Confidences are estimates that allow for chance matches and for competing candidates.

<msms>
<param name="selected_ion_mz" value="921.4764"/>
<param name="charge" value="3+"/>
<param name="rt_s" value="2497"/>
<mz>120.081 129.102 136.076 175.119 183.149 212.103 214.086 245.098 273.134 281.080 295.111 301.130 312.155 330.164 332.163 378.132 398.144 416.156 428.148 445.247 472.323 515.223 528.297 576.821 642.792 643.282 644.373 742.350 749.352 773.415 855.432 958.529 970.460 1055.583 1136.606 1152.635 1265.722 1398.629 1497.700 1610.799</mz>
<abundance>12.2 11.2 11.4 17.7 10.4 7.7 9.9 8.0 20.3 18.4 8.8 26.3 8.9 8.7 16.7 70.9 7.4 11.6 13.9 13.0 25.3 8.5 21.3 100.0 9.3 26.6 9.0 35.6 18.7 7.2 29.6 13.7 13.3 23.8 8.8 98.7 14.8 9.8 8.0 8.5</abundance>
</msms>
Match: HYDVQVIDEQGNVLPPGKEGDIAIR
Estimated probability: 99%
Not ruled out: none
Mods: none
Molecular formula: C121H192N34O40
Theoretical neutral mass: 2761.4035 Da
Precursor error: +1.4 ppm
Share of listed intensity explained: 71%
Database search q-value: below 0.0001
Species: Mus musculus
Termini: one end was not made by the enzyme
Peak assignments:
imm(Y): 136.076
y1: 175.119
a2: 273.134
b2: 301.130
b3-H2O: 398.144
b3: 416.156
y4: 472.323
b4: 515.223
y10++: 528.297
y11++: 576.821
b11++: 642.792
b5: 643.282
y6: 644.373
b6: 742.350
b13++: 749.352
y7: 773.415
b7: 855.432
y9: 958.529
b8: 970.460
y10: 1055.583
y11: 1152.635
y12: 1265.722
b12: 1398.629
b13: 1497.700

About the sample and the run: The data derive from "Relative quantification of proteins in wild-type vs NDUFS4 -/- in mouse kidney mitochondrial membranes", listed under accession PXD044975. In terms of species, the sample is from Mus musculus. Conditions of this sample: material: kidney mitochondrial membranes; genotype: wild type; health: healthy; time: age 4-5 weeks. Proteolysis was carried out with trypsin. Instrument: Q Exactive HF; fragmentation: HCD.